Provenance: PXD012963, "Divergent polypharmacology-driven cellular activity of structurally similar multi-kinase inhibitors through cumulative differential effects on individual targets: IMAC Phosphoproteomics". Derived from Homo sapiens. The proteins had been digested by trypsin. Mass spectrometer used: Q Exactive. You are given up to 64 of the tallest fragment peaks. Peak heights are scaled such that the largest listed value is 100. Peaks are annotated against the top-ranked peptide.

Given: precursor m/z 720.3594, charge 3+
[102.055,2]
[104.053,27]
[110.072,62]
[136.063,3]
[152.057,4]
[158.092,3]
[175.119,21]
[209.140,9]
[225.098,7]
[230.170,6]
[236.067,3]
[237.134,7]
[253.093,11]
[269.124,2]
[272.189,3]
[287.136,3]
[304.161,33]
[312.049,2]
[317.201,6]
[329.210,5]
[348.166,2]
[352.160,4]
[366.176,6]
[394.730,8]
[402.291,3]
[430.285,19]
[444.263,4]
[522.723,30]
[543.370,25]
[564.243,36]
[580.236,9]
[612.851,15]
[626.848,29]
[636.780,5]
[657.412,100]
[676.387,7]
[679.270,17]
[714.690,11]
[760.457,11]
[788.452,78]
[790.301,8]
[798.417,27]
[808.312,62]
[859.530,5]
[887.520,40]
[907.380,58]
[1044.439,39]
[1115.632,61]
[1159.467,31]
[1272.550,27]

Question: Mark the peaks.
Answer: 657.41 b4; 788.45 b5; 110.07 immonium H; 808.31 y6; 1115.63 b8; 907.38 y7; 887.52 b6; 1044.44 y8; 564.24 y4; 304.16 y2; 1159.47 y9; 522.72 y8²⁺; 626.85 b9²⁺; 798.42 b12²⁺; 104.05 immonium M; 1272.55 y10; 543.37 b3; 175.12 y1; 430.29 b2; 679.27 y5; 253.09 DH internal; 760.46 a5; 714.69 p-NH3³⁺; 209.14 HV-CO internal; 580.24 y9²⁺; 790.30 y6-H2O; 237.13 HV internal; 225.10 DH-CO internal; 676.39 b10²⁺; 317.20 b1; 366.18 LDH internal; 230.17 tag ion; 859.53 a6; 636.78 y10²⁺; 352.16 DHV internal; 402.29 a2; 158.09 y1-NH3; 287.14 y2-NH3; 102.06 immonium E

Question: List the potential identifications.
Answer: [TMT6plex]-SLINMVLDHVEDMEER (confidence 0.99)

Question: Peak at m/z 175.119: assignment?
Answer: The m/z 175.119 peak is y1, meaning the last residue (R), charge 1+.

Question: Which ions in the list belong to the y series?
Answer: y1, y2, y4, y5, y6, y7, y8, y9 and y10.